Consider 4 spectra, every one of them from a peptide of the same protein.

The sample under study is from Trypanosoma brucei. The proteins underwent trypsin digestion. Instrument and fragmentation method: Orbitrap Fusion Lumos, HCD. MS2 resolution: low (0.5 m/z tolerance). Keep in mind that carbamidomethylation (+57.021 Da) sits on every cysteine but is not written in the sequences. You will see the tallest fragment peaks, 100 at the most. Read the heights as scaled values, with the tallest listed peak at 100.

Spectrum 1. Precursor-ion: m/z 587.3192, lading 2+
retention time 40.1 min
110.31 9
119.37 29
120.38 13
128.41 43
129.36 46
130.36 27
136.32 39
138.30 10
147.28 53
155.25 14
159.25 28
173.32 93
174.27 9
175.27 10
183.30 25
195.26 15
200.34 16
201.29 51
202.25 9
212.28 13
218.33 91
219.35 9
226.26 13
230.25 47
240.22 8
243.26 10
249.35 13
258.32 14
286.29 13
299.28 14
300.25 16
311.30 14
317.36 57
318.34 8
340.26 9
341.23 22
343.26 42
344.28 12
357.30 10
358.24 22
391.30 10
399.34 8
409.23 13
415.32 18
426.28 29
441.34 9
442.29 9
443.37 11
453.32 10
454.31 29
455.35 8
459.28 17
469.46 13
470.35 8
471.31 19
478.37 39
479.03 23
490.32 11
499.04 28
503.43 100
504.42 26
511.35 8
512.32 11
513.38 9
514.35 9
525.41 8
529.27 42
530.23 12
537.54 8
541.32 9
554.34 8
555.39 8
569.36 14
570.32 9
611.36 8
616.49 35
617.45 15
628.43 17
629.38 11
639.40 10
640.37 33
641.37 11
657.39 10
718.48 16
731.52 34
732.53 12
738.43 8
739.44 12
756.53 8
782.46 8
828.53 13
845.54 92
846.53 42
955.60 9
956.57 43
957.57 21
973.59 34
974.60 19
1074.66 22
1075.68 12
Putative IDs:
1. VTQNDIWVAK | 99%
Fragment assignments:
y1 147.28
Imm-W 159.25
a2 173.32
b2-H2O 183.30
b2 201.29
y2 218.33
y3-H2O 299.28
b3-H2O 311.30
y3 317.36
a4 415.32
b4-NH3 426.28
b4 443.37
y4 503.43
y4 M+1 504.42
b5-NH3 541.32
y5 616.49
y5 M+1 617.45
y6 731.52
y6 M+1 732.53
y7-NH3 828.53
y7 845.54
y7 M+1 846.53
y8-H2O 955.60
b8 956.57
b8 M+1 957.57
y8 973.59
y8 M+1 974.60
y9 1074.66
y9 M+1 1075.68

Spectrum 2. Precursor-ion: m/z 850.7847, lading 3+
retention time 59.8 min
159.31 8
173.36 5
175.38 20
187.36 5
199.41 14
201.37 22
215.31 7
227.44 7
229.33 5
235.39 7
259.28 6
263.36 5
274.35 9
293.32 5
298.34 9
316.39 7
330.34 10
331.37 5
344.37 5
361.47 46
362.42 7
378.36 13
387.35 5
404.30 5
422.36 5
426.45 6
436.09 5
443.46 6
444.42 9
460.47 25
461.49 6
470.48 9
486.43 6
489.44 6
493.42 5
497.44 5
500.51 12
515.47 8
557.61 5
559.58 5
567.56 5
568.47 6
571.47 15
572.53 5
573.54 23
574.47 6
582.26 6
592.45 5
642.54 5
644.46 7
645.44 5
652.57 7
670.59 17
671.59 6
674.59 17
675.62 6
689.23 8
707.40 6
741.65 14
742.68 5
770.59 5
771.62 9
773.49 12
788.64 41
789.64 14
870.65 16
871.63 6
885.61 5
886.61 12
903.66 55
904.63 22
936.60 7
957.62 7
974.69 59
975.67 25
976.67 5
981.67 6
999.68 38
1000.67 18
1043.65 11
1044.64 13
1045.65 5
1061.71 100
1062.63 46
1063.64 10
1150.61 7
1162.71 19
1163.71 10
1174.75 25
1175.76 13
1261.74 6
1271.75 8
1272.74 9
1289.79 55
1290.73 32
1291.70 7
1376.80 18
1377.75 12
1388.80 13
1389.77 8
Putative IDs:
1. LLKDTVAEEYVDLSADNTLVSVR | 99%
Fragment assignments:
y1 175.38
a2 199.41
b2 227.44
y2 274.35
y3-NH3 344.37
y3 361.47
y3 M+1 362.42
y4 460.47
y4 M+1 461.49
b4 470.48
b9^2 500.51
b5 571.47
b5 M+1 572.53
y5 573.54
y5 M+1 574.47
a6 642.54
b6-H2O 652.57
b6 670.59
b6 M+1 671.59
y6 674.59
y6 M+1 675.62
b12^2 689.23
b7 741.65
b7 M+1 742.68
y7-H2O 770.59
y7-NH3 771.62
y7 788.64
y7 M+1 789.64
b8 870.65
b8 M+1 871.63
y8-H2O 885.61
y8-NH3 886.61
y8 903.66
y8 M+1 904.63
y9-NH3 957.62
y9 974.69
y9 M+1 975.67
b9 999.68
b9 M+1 1000.67
y10-H2O 1043.65
y10-NH3 1044.64
y10-NH3 M+1 1045.65
y10 1061.71
y10 M+1 1062.63
b10 or y21^2 1162.71
y11 1174.75
y11 M+1 1175.76
b11 1261.74
y12 1289.79
y12 M+1 1290.73
b12 1376.80
b12 M+1 1377.75
y13 1388.80
y13 M+1 1389.77

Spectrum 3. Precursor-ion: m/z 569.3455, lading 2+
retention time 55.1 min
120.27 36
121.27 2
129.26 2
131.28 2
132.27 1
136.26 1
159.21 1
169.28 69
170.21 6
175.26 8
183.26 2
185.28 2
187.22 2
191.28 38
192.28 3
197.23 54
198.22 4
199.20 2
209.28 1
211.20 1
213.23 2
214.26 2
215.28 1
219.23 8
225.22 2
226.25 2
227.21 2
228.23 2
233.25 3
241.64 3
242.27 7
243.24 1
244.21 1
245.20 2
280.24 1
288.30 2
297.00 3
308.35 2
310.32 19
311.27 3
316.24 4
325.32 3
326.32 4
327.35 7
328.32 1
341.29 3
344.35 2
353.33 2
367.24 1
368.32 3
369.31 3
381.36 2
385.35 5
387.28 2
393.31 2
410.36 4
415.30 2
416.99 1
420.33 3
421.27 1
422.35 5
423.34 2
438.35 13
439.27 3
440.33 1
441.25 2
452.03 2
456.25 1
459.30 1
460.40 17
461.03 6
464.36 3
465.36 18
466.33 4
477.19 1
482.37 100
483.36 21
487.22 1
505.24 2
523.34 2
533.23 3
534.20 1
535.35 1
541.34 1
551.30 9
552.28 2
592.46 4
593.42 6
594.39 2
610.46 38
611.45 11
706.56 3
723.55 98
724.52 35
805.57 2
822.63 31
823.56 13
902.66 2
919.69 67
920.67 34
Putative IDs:
1. AFPVLQPPLR | 99%
Fragment assignments:
Imm-F 120.27
y1 175.26
a2 191.28
b2 219.23
b3 316.24
y3-NH3 368.32
y3 385.35
b4 415.30
y8^2 460.40
y4-H2O 464.36
y4-NH3 465.36
y4-NH3 M+1 466.33
y4 482.37
y4 M+1 483.36
y5-H2O 592.46
y5-NH3 593.42
y5-NH3 M+1 594.39
y5 610.46
y5 M+1 611.45
y6-NH3 706.56
y6 723.55
y6 M+1 724.52
y7 822.63
y7 M+1 823.56
y8 919.69
y8 M+1 920.67

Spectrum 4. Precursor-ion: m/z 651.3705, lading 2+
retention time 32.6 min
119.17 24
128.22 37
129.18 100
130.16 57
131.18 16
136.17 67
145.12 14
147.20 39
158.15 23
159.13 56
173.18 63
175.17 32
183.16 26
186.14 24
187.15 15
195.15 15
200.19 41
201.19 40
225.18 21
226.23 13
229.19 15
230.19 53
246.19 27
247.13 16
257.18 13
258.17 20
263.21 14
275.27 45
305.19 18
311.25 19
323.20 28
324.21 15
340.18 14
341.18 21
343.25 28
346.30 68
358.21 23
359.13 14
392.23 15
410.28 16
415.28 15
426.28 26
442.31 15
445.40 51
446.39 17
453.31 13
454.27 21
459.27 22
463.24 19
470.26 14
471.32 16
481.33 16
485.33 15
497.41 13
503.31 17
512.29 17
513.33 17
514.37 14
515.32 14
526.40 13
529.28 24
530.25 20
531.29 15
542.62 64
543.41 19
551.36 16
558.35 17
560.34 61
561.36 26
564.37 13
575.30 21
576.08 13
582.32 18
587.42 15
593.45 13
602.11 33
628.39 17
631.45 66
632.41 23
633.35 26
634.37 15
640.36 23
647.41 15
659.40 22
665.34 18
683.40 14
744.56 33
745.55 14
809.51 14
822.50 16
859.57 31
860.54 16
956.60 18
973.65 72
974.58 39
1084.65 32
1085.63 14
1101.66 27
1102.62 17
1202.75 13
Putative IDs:
1. VTQNDIWVAKK | 99%
Fragment assignments:
y1-H2O 129.18
y1 147.20
Imm-W 159.13
a2 173.18
b2-H2O 183.16
y2 275.27
b3-H2O 311.25
y3 346.30
a4 415.28
b4-NH3 426.28
y4 445.40
y4 M+1 446.39
y9^2 551.36
b5 558.35
y10^2 602.11
y5 631.45
y5 M+1 632.41
y6 744.56
y6 M+1 745.55
y7 859.57
y7 M+1 860.54
b8 or y8-NH3 956.60
y8 973.65
y8 M+1 974.58
y9 1101.66
y9 M+1 1102.62
y10 1202.75

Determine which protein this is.
Uncharacterized protein (Tb10.389.1160, Q388Z1).

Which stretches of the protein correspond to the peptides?
LLKDTVAEEYVDLSADNTLVSVR (275-297), AFPVLQPPLR (546-555), VTQNDIWVAK (833-842), VTQNDIWVAKK (833-843).

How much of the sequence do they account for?
covered=44; length=850 residues; coverage=5%